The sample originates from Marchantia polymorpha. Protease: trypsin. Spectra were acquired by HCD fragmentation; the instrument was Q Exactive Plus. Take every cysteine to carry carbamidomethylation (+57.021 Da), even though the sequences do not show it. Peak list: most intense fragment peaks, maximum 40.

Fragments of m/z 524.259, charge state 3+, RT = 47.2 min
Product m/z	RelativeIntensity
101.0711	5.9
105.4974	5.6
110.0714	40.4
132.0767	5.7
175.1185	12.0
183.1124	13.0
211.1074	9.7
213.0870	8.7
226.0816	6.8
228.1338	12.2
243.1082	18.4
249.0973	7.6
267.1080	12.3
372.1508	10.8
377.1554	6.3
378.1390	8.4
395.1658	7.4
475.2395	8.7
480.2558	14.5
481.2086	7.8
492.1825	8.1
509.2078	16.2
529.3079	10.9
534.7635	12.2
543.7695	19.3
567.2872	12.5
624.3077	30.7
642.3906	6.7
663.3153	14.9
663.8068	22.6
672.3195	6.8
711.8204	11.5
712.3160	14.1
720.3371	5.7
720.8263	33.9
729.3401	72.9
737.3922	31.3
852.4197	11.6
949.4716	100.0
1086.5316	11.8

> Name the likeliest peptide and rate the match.
1. INQEHPDLGSGTFR - very strong, 99%

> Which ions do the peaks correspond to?
immonium Q (101.0711); immonium H (110.0714); y(1) (175.1185); b(2)-NH3 (211.1074); PD internal (213.0870); b(2) (228.1338); NQ internal (243.1082); EH-H2O internal (249.0973); EH internal (267.1080); NQE internal (372.1508); QEH-H2O internal (377.1554); QEH internal (395.1658); y(9)^2 (475.2395); y(4) (480.2558); NQEH internal (509.2078); y(10)-H2O^2 (534.7635); y(10)^2 (543.7695); y(5) (567.2872); y(6) (624.3077); y(12)-H2O^2 (663.3153); y(12)-NH3^2 (663.8068); y(12)^2 (672.3195); y(13)-H2O^2 (720.3371); y(13)-NH3^2 (720.8263); y(13)^2 (729.3401); y(7) (737.3922); y(8) (852.4197); y(9) (949.4716); y(10) (1086.5316)